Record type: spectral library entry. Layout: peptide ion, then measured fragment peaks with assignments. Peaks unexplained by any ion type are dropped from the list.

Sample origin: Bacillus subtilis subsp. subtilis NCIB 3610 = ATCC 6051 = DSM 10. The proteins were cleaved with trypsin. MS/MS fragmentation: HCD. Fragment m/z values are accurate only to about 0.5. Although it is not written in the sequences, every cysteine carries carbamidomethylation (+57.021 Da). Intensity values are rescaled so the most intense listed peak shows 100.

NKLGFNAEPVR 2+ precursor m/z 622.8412
215.09(17)[a2] 243.14(39)[b2] 328.12(18)[a3] 338.14(29)[b3-H2O] 354.13(18)[y3-NH3] 356.09(27)[b3] 371.13(33)[y3] 613.70(18)[parent-H2O 2+] 685.26(28)[y6] 832.36(21)[y7]
889.34(100)[y8] 890.41(43)[y8 iso1] 1002.52(90)[y9] 1003.64(17)[y9 iso1]
Estimated probability: 99%

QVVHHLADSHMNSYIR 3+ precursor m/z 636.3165
210.08(26)[b2-H2O] 228.13(30)[b2] 310.19(24)[b3-NH3] 446.13(17)[b4-H2O] 447.11(30)[b4-NH3] 451.11(14)[y3 or b8 2+] 460.81(48)[y7 2+] 504.12(31)[y8 2+] 538.15(27)[y4] 584.15(30)[b5-NH3]
585.12(12)[b5-NH3 iso1] 597.40(21)[y10 2+] 652.28(79)[y5] 653.63(64)[y11 2+] 697.25(14)[b6-NH3] 722.32(32)[y12 2+] 783.30(100)[y6] 784.25(61)[y6 iso1] 790.74(14)[y13 2+] 1007.33(19)[y8]
1122.41(13)[y9] 1193.57(22)[y10]
Estimated probability: 99%

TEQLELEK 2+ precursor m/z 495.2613
203.10(100)[a2] 213.12(10)[b2-H2O] 231.19(50)[b2] 258.17(24)[y2-H2O] 276.14(24)[y2] 341.15(8)[b3-H2O] 359.13(15)[b3] 371.31(37)[y6-H2O 2+ or y3-H2O] 389.19(37)[y3] 486.44(20)[parent-H2O 2+]
500.25(14)[y4-H2O] 518.19(29)[y4] 519.22(10)[y4 iso1] 613.22(7)[y5-H2O] 631.21(48)[y5] 632.34(12)[y5 iso1] 759.34(76)[y6] 760.37(16)[y6 iso1] 888.65(20)[y7]
Estimated probability: 99%

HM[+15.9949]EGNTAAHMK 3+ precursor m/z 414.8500
260.13(17)[y2-H2O] 278.17(46)[y2] 284.15(67)[b5-H2O 2+] 329.81(42)[y6 2+] 386.21(18)[a3] 397.23(100)[y3-H2O] 471.18(19)[b4] 486.17(96)[y4] 487.22(18)[y4 iso1] 544.15(17)[y10-H2O 2+]
585.13(45)[b5] 658.18(22)[y6] 686.19(20)[b6]
Estimated probability: 98%